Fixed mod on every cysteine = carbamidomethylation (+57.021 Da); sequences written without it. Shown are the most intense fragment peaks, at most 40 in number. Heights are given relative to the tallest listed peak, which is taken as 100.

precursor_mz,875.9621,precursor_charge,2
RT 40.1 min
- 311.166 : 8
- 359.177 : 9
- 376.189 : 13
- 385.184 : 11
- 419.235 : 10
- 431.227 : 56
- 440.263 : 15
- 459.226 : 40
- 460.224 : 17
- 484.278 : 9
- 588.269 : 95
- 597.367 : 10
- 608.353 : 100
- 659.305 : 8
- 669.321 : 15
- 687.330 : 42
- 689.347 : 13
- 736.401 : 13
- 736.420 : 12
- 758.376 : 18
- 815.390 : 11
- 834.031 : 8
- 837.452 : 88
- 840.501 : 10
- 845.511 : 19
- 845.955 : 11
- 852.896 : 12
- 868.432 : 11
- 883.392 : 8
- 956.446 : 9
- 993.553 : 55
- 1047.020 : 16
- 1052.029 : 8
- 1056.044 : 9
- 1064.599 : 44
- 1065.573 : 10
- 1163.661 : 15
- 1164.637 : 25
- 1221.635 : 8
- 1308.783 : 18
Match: (-17.03)-QTFVEVAGVTQPAPAPR, 0.99
Modifications: cyclisation to pyroglutamate on the N-terminus; Chemical formula: C79H123N21O24; Calculated mass: 1749.9050 Da; Explained intensity: 62%; Bond coverage: 8 of 16; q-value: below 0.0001; Measured neutral mass: 1749.910 Da; Order not fixed by the main ion series: Q1-V4, T10-Q11, P12-A13, P14-R17
Peak assignments:
440.263,y4
608.353,y6
837.452,y8
419.235,y8 2+
993.553,y10
1064.599,y11
1163.661,y12
459.226,b4
588.269,b5
687.330,b6
758.376,b7
815.390,b8
669.321,b6-H2O
376.189,FVE internal

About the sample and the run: Source organism: Caulobacter vibrioides NA1000. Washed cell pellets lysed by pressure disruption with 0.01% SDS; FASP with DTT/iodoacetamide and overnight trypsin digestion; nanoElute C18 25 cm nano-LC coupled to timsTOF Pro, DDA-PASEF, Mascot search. Sample details: strain: NA1000; material: whole cells. For digestion, trypsin was used. These spectra were measured on timsTOF Pro.